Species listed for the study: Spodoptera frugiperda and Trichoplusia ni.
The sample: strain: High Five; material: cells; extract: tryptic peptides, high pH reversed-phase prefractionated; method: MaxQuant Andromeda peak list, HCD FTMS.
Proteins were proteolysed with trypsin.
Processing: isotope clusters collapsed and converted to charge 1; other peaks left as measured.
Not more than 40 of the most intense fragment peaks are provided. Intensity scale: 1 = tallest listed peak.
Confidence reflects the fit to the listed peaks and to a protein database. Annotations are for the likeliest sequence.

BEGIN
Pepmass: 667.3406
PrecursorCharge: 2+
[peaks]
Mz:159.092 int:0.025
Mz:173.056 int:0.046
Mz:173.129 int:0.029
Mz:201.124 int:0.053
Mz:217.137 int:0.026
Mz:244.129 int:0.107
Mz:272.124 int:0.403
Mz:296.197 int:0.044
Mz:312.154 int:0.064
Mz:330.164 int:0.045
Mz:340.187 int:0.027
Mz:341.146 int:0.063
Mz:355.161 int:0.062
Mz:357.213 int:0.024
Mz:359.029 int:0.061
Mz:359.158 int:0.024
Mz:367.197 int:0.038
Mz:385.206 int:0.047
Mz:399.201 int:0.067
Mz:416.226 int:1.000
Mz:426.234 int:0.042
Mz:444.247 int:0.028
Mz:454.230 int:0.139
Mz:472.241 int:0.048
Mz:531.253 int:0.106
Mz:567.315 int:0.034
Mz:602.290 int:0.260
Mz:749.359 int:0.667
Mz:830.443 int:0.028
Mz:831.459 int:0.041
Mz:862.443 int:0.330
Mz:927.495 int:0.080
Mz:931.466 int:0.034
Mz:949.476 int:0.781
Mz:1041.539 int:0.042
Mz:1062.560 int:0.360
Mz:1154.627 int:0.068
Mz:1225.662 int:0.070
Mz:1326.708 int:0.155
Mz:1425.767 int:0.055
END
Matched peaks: 416.23 y(4); 949.48 y(9); 749.36 y(7); 272.12 b(3); 1062.56 y(10); 862.44 y(8); 602.29 y(6); 454.23 b(5)-18; 244.13 a(3); 531.25 y(5); 399.20 y(4)-17; 201.12 internal-LS; 472.24 b(5); 385.21 b(4); 173.06 b(2); 367.20 b(4)-18; 931.47 y(9)-18; 567.32 b(6)-18; 173.13 internal-LS-28; 444.25 a(5); 357.21 a(4)
Sequence: DGVLSLFADPSGR, probability 99%
Modifications: none
Chemical formula: C58H92N16O20
Calculated mass: 1332.6674 Da
Precursor error: -0.5 ppm
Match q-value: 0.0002
Observed mass: 1332.667 Da
Order taken from the database: D1-G2, P10-R13